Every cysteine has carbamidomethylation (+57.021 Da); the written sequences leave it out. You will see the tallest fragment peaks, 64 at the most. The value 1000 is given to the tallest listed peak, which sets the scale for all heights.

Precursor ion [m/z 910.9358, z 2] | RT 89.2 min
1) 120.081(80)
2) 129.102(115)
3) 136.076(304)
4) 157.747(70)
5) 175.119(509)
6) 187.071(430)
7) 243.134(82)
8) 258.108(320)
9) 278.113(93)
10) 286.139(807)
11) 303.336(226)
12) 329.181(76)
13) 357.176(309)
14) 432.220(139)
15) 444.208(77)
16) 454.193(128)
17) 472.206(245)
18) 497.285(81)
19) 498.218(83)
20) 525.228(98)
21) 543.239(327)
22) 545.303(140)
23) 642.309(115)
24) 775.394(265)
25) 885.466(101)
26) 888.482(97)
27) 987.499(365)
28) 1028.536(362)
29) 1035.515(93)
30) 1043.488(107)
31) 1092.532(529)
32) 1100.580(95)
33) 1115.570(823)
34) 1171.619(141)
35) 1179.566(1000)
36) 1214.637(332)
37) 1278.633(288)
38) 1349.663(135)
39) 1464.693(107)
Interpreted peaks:
y1 175.119
b2 187.071
int(EL) 243.134
int(QE) 258.108
b3 286.139
a4 329.181
b4 357.176
y3 432.220
a5 444.208
b5-18 454.193
b5 472.206
b6-18 525.228
b6 543.239
y4 545.303
b7 642.309
y6 775.394
y7 888.482
y9-64 1028.536
y8 1035.515
y9 1092.532
y10-64 1115.570
y10 1179.566
y11-64 1214.637
y11 1278.633
y12 1349.663
y13 1464.693
First choice: GEVADAVSGM[+15.9949]LTELQER (99%)
Mods: oxidation on M10
Chemical formula: C74H125N21O30S
Calculated mass: 1819.8622 Da
Cleavages seen: 13 of 16
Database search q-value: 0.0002
Order not shown by the fragments: G1-E2, T12-E13, Q15-E16

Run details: Digested with trypsin. The measurements were made on Q Exactive HF.